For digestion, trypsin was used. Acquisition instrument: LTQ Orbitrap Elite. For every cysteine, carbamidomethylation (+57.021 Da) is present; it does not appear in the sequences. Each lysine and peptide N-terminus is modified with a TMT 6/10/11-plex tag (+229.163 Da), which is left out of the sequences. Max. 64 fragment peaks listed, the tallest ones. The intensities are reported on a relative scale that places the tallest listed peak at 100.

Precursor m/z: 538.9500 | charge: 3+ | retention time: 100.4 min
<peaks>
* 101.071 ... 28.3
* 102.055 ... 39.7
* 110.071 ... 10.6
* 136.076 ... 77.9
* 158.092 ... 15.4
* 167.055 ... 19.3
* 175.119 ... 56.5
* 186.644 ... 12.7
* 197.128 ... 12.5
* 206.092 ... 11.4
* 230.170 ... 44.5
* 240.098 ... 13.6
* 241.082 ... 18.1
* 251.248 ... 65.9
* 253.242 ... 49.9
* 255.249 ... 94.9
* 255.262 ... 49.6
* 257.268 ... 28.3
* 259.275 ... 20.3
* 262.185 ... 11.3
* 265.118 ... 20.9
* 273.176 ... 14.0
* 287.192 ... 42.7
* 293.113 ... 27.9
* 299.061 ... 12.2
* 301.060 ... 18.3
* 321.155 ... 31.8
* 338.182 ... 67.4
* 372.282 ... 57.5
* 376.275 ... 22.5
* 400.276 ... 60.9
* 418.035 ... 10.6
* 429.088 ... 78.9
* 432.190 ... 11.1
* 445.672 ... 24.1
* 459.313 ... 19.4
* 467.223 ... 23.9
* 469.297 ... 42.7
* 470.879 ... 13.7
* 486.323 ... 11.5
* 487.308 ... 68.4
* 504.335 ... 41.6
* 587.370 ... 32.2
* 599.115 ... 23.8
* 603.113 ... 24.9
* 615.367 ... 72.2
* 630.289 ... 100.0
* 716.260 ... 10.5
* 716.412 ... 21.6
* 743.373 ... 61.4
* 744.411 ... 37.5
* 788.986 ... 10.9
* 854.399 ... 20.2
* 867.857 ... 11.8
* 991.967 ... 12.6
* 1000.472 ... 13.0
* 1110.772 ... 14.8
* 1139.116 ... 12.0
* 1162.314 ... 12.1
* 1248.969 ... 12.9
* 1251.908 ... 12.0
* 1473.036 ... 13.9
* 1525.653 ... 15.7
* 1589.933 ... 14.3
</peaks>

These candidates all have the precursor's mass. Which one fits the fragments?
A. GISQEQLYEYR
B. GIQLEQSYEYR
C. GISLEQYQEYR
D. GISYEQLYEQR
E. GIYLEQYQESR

Answer: A (GISQEQLYEYR). Matched b and y ions stand at 11 for A, 6 for B, 6 for C, 4 for D and 3 for E.

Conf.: high, 99%
Peaks accounted for: 101.071 -> imm Q | 102.055 -> imm E | 136.076 -> imm Y | 158.092 -> y1-NH3 | 175.119 -> y1 | 230.170 -> intact tag | 265.118 -> int YE-CO | 287.192 -> b1 | 293.113 -> int YE | 321.155 -> y2-NH3 | 338.182 -> y2 | 372.282 -> a2 | 400.276 -> b2 | 459.313 -> a3 | 467.223 -> y3 | 469.297 -> b3-H2O | 487.308 -> b3 | 587.370 -> a4 | 615.367 -> b4 | 630.289 -> y4 | 716.412 -> a5 | 743.373 -> y5 | 744.411 -> b5 | 854.399 -> y6-NH3 | 1000.472 -> y7